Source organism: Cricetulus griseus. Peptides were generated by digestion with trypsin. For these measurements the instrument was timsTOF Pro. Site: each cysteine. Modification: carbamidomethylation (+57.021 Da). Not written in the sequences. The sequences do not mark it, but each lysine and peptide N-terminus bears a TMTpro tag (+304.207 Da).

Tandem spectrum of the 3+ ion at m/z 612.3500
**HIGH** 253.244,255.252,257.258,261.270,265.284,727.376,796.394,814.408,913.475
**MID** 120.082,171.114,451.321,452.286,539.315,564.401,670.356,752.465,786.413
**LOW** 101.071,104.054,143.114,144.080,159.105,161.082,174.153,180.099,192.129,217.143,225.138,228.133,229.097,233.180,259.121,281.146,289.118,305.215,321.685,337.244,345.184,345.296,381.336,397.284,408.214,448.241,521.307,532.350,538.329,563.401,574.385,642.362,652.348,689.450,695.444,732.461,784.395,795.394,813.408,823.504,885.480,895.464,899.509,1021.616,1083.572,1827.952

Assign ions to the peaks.
814.408 is b5 | 796.394 is b5-H2O | 727.376 is b4 | 913.475 is b6 | 564.401 is y2 | 539.315 is b2 | 451.321 is y1 | 752.465 is y4 | 670.356 is b3 | 786.413 is a5 | 452.286 is b1 | 120.082 is immonium F | 823.504 is y5 | 885.480 is a6 | 521.307 is b2-H2O | 305.215 is intact tag | 104.054 is immonium M | 695.444 is y3 | 895.464 is b6-H2O | 652.348 is b3-H2O | 1083.572 is b8 | 228.133 is internal-VAG | 642.362 is a3

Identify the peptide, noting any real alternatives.
FSMGSVVAGMLK
Certainty: almost certain